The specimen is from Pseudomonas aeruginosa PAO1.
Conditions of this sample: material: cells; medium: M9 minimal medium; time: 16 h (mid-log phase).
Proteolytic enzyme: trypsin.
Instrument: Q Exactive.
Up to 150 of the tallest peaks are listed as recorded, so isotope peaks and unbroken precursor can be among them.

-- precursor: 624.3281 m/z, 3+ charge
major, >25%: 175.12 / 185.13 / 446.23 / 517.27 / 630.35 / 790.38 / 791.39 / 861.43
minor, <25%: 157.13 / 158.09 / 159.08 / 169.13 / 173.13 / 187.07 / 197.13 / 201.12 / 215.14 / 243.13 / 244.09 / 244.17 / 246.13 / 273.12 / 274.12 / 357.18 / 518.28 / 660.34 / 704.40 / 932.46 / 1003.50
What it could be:
* GEINEIVLAAAC[+57.0215]IAGVDR 99%
Formula: C79H135N23O27S; Share of listed intensity explained: 87%; Cleavages seen: 9 of 17; Protein: Histidinol dehydrogenase (hisD, Q9HVW9); Order not fixed by the main ion series: G1-E2, I3-L8, G15-D17
Identified fragments: 157.13 is LA-CO internal, 158.09 is y(1)-NH3, 159.08 is a(2), 175.12 is y(1), 185.13 is LA internal, 187.07 is b(2), 215.14 is EI-CO internal, 243.13 is EI internal, 244.09 is NE internal, 246.13 is C[+57.0215]I-CO internal, 273.12 is y(2)-NH3, 274.12 is C[+57.0215]I internal, 357.18 is EIN internal, 446.23 is y(4), 517.27 is y(5), 518.28 is y(5) isotope, 630.35 is y(6), 790.38 is y(7), 791.39 is y(7) isotope, 861.43 is y(8), 932.46 is y(9), 1003.50 is y(10)